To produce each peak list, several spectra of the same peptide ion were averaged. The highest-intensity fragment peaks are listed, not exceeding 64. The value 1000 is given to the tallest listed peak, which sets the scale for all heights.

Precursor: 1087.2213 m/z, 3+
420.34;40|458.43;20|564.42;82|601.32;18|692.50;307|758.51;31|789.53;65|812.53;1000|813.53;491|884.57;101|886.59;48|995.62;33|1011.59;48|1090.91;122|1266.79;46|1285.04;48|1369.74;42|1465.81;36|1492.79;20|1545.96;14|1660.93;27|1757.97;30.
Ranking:
1. PQPQIQPPPPPPPTQTQQYQQAPPQSQQK	high, 90%
PTMs: none
Monoisotopic mass: 3258.6422 Da
Intensity explained: 83%
Cleavages seen: 7 of 28
Matched peaks:
y7: 812.53
y7 isotope: 813.53
b6: 692.50
y19^2+: 1090.91
b5: 564.42
b7: 789.53
y23^2+: 1285.04
y9: 1011.59
b8: 886.59

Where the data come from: Sample species: Zea mays. Fragment ions were generated by HCD. Fragment m/z values are accurate only to about 0.5.